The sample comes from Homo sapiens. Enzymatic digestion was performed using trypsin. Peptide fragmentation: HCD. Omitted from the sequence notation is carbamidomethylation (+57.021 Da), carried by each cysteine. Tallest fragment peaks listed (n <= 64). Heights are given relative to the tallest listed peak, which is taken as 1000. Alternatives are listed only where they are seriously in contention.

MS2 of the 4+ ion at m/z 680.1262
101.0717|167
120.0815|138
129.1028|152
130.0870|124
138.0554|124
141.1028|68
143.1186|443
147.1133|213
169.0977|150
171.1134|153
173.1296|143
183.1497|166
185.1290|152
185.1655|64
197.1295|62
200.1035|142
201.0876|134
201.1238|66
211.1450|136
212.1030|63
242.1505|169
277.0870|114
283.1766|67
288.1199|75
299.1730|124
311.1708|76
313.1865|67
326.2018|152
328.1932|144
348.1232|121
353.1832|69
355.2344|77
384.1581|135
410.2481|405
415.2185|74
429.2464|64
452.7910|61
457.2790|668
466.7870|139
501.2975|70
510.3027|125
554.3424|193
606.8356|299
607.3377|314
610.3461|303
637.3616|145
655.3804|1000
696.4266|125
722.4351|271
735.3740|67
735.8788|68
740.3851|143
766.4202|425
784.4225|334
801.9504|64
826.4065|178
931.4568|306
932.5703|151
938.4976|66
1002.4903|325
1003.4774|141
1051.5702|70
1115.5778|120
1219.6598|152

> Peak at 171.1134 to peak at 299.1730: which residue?
They sit 128.0596 apart, and that matches glutamine (Q) (residue mass 128.0586).

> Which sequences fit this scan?
GLQVRPAPLSAELQAALAM(ox)EPTPGGVK (secure, 99%)

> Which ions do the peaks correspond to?
| m/z | ion |
|---|---|
| 101.0717 | Q immonium |
| 129.1028 | y1-H2O |
| 130.0870 | y1-NH3 |
| 141.1028 | PA-CO internal |
| 143.1186 | a2 |
| 147.1133 | y1 |
| 169.0977 | PA internal |
| 171.1134 | b2 |
| 173.1296 | LS-CO internal |
| 183.1497 | PL-CO internal |
| 185.1290 | AL internal |
| 200.1035 | QA internal |
| 201.0876 | AE internal |
| 201.1238 | LS internal |
| 211.1450 | PL internal |
| 212.1030 | PGG internal |
| 242.1505 | LQ internal |
| 277.0870 | M(ox)E internal |
| 288.1199 | SAE internal |
| 299.1730 | b3 |
| 311.1708 | PGGV internal |
| 313.1865 | LQA internal |
| 326.2018 | b6++ |
| 328.1932 | y7++ |
| 348.1232 | AM(ox)E internal |
| 353.1832 | PTPG internal |
| 410.2481 | b8++ |
| 457.2790 | y5 |
| 466.7870 | b9++ |
| 501.2975 | b10-H2O++ |
| 510.3027 | b10++ |
| 554.3424 | b5 |
| 610.3461 | b12++ |
| 637.3616 | y7-H2O |
| 655.3804 | y7 |
| 722.4351 | b7 |
| 784.4225 | y8 |
| 801.9504 | b16++ |
| 931.4568 | y9 |
| 932.5703 | b9 |
| 938.4976 | y10-CH4SO |
| 1002.4903 | y10 |
| 1115.5778 | y11 |

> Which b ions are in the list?
b2, b3, b5, b6, b7, b8, b9, b10, b12 and b16.